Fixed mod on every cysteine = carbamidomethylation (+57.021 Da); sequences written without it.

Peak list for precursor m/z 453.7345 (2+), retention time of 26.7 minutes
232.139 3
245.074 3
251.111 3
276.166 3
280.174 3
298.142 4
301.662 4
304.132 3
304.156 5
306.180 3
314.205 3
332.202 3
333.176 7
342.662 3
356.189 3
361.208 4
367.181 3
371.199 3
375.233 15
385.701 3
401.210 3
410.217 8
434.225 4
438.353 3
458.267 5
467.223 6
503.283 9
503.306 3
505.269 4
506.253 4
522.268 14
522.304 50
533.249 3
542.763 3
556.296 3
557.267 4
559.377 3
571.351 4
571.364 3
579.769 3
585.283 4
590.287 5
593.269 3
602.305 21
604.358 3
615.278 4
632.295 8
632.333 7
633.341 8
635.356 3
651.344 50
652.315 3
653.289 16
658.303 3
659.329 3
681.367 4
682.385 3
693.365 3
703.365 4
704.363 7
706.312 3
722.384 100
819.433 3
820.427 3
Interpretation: SPAEFVTR, 0.99
Modified residues: none
Calculated monoisotopic mass: 905.4607 Da
Explained intensity: 53%
Peptide ends: one end was not made by the enzyme
Interpreted peaks:
| m/z | ion |
|---|---|
| 276.166 | y2 |
| 298.142 | internal PAE |
| 375.233 | y3 |
| 401.210 | y7-H2O++ |
| 410.217 | y7++ |
| 505.269 | y4-NH3 |
| 522.304 | y4 |
| 633.341 | y5-H2O |
| 651.344 | y5 |
| 704.363 | y6-H2O |
| 722.384 | y6 |
| 819.433 | y7 |

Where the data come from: Material from Homo sapiens was analysed. Experimental condition: strain: FreeStyle 293-F; material: cells; treatment: glucagon (1-29); dose: 1 µM; time: 10 min. The peptides come from proteins digested with trypsin.